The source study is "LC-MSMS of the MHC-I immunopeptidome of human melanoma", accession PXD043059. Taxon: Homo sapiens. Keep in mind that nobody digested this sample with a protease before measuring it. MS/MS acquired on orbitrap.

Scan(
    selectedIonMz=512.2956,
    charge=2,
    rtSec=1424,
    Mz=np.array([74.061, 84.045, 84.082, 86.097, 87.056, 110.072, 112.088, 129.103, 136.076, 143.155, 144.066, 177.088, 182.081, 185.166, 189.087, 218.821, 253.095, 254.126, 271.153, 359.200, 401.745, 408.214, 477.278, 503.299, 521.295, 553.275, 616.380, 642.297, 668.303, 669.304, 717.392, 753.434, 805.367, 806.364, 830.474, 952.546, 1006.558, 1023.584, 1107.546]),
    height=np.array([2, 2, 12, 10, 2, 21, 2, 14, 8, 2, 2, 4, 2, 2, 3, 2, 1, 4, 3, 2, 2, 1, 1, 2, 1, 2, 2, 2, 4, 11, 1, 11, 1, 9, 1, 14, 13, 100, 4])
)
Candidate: NRHLRGLSA - 98%
Modifications: none | Molecular formula: C42H74N18O12 | Calculated mass: 1022.5734 Da | Precursor error: +3.2 ppm | Matched intensity: 59% | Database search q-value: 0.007 | Measured neutral mass: 1022.577 Da
Peak identities: imm. L/I = 86.097 | a1 = 87.056 | imm. H = 110.072 | imm. R-NH3 = 112.088 | y2 = 177.088 | b2-NH3 = 254.126 | b2 = 271.153 | b6-NH3^2+ = 359.200 | b3 = 408.214 | y5 = 503.299 | b4 = 521.295 | y6 = 616.380 | b6-NH3 = 717.392 | y7 = 753.434 | b7-NH3 = 830.474 | p = 1023.584